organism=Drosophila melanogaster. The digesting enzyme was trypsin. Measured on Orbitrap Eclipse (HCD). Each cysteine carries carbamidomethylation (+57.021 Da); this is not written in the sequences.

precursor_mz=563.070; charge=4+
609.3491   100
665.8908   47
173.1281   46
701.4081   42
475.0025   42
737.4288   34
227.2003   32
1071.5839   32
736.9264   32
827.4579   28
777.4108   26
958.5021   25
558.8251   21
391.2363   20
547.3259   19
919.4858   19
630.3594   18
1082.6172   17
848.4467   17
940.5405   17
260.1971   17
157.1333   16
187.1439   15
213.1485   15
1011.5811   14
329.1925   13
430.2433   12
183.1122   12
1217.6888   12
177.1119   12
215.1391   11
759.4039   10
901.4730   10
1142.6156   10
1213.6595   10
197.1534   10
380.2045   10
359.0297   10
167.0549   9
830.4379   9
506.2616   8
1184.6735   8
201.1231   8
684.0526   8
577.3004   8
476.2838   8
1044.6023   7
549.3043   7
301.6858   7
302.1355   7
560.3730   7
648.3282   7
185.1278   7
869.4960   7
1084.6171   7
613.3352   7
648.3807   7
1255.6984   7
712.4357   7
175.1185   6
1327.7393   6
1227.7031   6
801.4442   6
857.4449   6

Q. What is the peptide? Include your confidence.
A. {"SLKFATEAAITILRIDDMIK": 0.99}

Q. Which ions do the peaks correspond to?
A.
157.1333,internal-AI-CO
173.1281,a(2)+
183.1122,b(2)-H2O+
185.1278,internal-AI
187.1439,internal-IT-CO
201.1231,b(2)+
215.1391,internal-IT
260.1971,y(2)+
302.1355,internal-ATE
380.2045,b(7)-H2O++
391.2363,y(3)+
476.2838,b(4)+
506.2616,y(4)+
547.3259,b(5)+
558.8251,y(9)++
609.3491,y(10)++
630.3594,b(6)-H2O+
665.8908,y(11)++
701.4081,y(12)++
736.9264,y(13)++
737.4288,y(13)++ isotope
759.4039,b(7)-H2O+
777.4108,b(7)+
801.4442,y(14)++
830.4379,b(8)-H2O+
848.4467,b(8)+
901.4730,b(9)-H2O+
919.4858,b(9)+
1217.6888,y(10)+

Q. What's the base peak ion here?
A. m/z 609.3491 represents y(10)++, namely the last 10 residues (TILRIDDMIK), charge 2+.

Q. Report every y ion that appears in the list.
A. y2, y3, y4, y9, y10, y11, y12, y13 and y14.

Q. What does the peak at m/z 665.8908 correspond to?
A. The ion y(11)++ accounts for m/z 665.8908: the last 11 residues (ITILRIDDMIK), charge 2+.

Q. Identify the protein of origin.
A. T-complex protein 1 subunit alpha (CCT1, P12613), residues 516 to 535.